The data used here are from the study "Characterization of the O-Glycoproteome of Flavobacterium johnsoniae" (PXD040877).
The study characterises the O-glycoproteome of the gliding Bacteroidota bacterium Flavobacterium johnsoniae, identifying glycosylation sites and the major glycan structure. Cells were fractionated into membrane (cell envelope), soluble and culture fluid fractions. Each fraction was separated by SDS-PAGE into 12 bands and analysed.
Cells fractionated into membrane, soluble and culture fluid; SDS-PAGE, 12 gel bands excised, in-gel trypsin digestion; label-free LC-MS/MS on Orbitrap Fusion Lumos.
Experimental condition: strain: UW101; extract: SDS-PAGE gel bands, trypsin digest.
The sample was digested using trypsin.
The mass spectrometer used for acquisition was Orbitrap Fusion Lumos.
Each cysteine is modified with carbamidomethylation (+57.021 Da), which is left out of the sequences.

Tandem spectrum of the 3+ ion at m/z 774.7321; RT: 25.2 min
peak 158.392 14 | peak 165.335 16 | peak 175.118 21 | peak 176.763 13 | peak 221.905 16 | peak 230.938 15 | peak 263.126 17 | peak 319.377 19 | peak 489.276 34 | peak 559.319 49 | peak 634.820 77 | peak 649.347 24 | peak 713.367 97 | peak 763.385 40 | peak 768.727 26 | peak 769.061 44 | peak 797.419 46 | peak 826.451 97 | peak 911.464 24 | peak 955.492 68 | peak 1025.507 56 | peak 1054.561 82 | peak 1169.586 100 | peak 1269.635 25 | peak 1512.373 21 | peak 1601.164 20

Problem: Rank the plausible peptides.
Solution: LGAGLRNDNNKDVELSHTVNR
Confidence: 99%

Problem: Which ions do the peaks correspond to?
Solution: 175.118 y1, 489.276 y4, 634.820 b12^2, 649.347 y11^2, 713.367 y6, 763.385 y13^2, 768.727 parent-H2O^3, 769.061 parent-NH3^3, 797.419 b8, 826.451 y7, 911.464 b9, 955.492 y8, 1025.507 b10, 1054.561 y9, 1169.586 y10

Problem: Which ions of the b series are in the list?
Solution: b8, b9, b10 and b12.

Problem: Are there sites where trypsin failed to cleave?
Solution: 2 found, after R6 and K11.

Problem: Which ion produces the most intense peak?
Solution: m/z 1169.586 is assigned as y10, that is, the last 10 residues (DVELSHTVNR), charge 1+.